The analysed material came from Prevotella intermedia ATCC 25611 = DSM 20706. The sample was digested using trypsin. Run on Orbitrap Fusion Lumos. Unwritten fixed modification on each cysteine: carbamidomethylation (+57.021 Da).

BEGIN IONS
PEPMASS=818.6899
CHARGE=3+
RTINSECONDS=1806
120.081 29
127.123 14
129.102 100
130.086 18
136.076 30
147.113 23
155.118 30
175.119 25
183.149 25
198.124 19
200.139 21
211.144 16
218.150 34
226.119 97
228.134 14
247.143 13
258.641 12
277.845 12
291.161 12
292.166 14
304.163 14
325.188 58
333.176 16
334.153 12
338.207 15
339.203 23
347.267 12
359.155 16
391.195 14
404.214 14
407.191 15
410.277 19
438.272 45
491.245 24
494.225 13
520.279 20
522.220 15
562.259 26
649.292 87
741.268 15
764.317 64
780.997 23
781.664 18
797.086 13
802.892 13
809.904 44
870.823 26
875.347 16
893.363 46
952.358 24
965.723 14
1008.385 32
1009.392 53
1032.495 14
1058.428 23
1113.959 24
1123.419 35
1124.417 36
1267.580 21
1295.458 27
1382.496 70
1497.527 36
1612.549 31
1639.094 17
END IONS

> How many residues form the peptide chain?
Residues: 22.

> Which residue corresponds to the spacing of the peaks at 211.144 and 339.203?
That is a gap of 128.059, so it matches glutamine (Q) (residue mass 128.059).

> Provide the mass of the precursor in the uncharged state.
Subtract 1.00728 from the m/z and multiply the result by 3: 2453.048 Da.

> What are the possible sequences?
- LPQVIYKDN(deam)SGDDDEDSGNSER, 0.98

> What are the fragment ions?
175.119 y1 | 304.163 y2 | 391.195 y3 | 562.259 y5 | 649.292 y6 | 764.317 y7 | 893.363 y8 | 1008.385 y9 | 1123.419 y10 | 1295.458 y12 | 1382.496 y13 | 1497.527 y14 | 1612.549 y15 | 870.823 y16^2 | 952.358 y17^2 | 1058.428 y19^2 | 780.997 y21^3 | 211.144 b2 | 339.203 b3 | 438.272 b4 | 875.347 y8-H2O | 1113.959 y20-NH3^2 | 183.149 a2 | 410.277 a4 | 198.124 int. PQ-CO | 200.139 int. QV-CO | 226.119 int. PQ | 228.134 int. QV | 292.166 int. YK | 325.188 int. PQV | 359.155 int. KDN(deam) | 407.191 int. YKD | 520.279 int. IYKD | 522.220 int. YKDN(deam) | 136.076 Imm-Y | 1124.417 y10 iso1